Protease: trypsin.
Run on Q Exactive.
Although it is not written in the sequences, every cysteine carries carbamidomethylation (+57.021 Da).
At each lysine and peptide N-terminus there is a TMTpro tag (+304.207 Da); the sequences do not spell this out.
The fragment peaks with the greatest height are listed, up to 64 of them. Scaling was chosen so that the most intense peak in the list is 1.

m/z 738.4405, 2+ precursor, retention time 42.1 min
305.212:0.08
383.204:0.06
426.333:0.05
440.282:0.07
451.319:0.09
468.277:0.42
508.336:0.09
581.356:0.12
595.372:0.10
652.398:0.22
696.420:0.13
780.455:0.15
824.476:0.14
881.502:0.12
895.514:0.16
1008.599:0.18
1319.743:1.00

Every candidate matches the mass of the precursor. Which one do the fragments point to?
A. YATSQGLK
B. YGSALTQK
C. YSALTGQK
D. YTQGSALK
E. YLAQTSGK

Answer: E (YLAQTSGK). Compare the matched b and y ions: 3 for A, 3 for B, 3 for C, 3 for D and 12 for E.

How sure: near certain, 99%
Annotated peaks: 305.21 tag ion | 440.28 a1 | 451.32 y1 | 468.28 b1 | 508.34 y2 | 581.36 b2 | 595.37 y3 | 652.40 b3 | 696.42 y4 | 780.46 b4 | 824.48 y5 | 881.50 b5 | 895.51 y6 | 1008.60 y7